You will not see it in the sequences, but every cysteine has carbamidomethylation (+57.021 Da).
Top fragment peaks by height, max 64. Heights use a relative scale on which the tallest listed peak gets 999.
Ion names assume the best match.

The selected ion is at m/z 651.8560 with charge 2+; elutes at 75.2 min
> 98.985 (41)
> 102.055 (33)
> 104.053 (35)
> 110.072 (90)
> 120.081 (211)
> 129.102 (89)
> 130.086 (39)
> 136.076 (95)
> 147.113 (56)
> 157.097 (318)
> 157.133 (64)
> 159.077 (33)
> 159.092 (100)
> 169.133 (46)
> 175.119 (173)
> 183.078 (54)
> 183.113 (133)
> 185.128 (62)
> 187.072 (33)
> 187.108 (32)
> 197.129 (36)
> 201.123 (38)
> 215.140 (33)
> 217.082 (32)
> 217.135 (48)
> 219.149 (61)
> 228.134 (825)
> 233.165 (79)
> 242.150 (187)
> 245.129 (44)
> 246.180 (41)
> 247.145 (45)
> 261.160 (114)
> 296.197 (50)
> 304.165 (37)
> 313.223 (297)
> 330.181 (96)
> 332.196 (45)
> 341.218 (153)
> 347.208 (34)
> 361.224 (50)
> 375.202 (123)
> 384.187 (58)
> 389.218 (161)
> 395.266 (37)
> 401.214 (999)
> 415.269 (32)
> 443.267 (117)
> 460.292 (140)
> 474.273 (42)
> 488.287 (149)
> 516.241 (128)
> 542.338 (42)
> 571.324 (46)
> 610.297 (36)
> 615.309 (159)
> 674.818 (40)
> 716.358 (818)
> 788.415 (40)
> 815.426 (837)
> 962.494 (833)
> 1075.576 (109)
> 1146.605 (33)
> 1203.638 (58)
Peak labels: immonium E = 102.055, immonium F = 120.081, a2 = 129.102, b2 = 157.097, internal AL-CO = 157.133, y1 = 175.119, internal VT-H2O = 183.113, internal AL = 185.128, internal VT = 201.123, internal FV-CO = 219.149, b3 = 228.134, internal LF-CO = 233.165, internal GAL = 242.150, internal FV = 247.145, internal LF = 261.160, y2 = 304.165, a4 = 313.223, internal ALF = 332.196, b4 = 341.218, y3-NH3 = 384.187, internal GALF = 389.218, y3 = 401.214, a5 = 460.292, b5 = 488.287, y4 = 516.241, y5 = 615.309, y6 = 716.358, y7 = 815.426, y8 = 962.494, y9 = 1075.576, y10 = 1146.605, y11 = 1203.638
Rank 1: VGALFVTVDPER
Certainty: very high, 99%
Other possibilities: none
Mods: none
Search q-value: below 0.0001
Observed mass: 1301.697 Da
Order not fixed by the main ion series: none

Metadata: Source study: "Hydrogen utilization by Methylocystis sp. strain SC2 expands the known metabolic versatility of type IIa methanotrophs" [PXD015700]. Organism of origin: Methylocystis hydrogenophila. Cell pellets lysed by sonication in 2% sodium deoxycholate with TCEP at 95 °C, alkylated with iodoacetamide, digested with LysC and trypsin, SDC removed with TFA, C18 desalted; label-free LC-MS/MS on Q Exactive. Protease: trypsin. Recorded on Q Exactive.